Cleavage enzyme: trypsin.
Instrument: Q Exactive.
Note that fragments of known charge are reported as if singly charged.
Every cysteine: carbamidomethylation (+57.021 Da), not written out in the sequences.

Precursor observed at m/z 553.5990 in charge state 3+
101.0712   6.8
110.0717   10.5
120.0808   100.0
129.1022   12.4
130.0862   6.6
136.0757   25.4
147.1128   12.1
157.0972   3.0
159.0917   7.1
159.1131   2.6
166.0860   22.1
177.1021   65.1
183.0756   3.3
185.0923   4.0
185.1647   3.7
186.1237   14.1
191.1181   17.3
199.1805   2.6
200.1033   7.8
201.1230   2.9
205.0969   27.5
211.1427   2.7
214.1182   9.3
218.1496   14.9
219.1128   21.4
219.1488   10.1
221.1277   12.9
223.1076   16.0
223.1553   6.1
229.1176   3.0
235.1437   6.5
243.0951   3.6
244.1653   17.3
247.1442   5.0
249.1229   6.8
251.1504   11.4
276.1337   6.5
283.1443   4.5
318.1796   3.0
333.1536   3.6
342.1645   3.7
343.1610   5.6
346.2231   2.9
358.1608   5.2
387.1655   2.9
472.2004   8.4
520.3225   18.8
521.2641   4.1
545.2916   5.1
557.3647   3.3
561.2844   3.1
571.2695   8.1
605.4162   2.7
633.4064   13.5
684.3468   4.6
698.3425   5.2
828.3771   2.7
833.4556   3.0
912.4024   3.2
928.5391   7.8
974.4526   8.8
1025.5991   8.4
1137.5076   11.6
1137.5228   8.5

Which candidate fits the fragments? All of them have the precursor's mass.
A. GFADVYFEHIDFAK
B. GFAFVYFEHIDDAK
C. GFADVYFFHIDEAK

B, namely GFAFVYFEHIDDAK.

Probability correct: 99%
Assigned peaks:
110.07 → imm. H
120.08 → imm. F
129.10 → y1-H2O
130.09 → y1-NH3
136.08 → imm. Y
147.11 → y1
177.10 → a2
191.12 → int(FA-CO)
201.12 → y2-NH3
205.10 → b2
218.15 → y2
219.11 → int(FA)
219.15 → int(FV-CO)
223.16 → int(HI-CO)
229.12 → int(ID)
247.14 → int(FV)
251.15 → int(HI)
276.13 → b3
318.18 → int(AFV)
561.28 → y5
698.34 → y6
974.45 → y8
1137.52 → y9